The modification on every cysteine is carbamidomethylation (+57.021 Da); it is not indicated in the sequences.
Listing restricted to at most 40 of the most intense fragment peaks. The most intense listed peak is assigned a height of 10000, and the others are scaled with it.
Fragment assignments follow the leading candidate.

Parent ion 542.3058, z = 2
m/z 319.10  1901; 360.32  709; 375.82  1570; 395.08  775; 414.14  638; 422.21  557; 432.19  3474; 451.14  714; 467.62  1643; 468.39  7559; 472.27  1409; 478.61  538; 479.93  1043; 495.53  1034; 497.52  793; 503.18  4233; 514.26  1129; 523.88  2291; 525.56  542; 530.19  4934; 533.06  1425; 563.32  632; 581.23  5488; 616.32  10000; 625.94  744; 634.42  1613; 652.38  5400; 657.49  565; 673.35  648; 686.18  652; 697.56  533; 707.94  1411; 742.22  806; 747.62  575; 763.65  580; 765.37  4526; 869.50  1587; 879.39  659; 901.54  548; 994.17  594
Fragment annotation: 319.10 = y3; 432.19 = y4; 503.18 = y5; 616.32 = y6; 869.50 = y9; 468.39 = b5; 581.23 = b6; 652.38 = b7; 765.37 = b8; 879.39 = b9; 414.14 = y4-H2O; 563.32 = b6-H2O; 634.42 = b7-H2O; 533.06 = p-H2O^2
Best match: TLPGVLALNDA 99%
Formula: C48H82N12O16
Monoisotopic mass: 1082.5972 Da
Mass error: -0.1 ppm
Explained intensity: 64%
From protein: Phosphoglycerate kinase (Os06g0668200, Q655T1)
Location: 391-401
Order taken from the database: T1-L2, P3-V5, D10-A11

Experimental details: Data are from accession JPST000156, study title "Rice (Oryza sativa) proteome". Source species: Oryza sativa. Sample conditions: material: undifferentiated cultured cells; extract: tryptic digest. Peptides were produced with trypsin as the protease. The data come from LTQ Orbitrap. The fragment scans are low resolution (about ±0.5 m/z).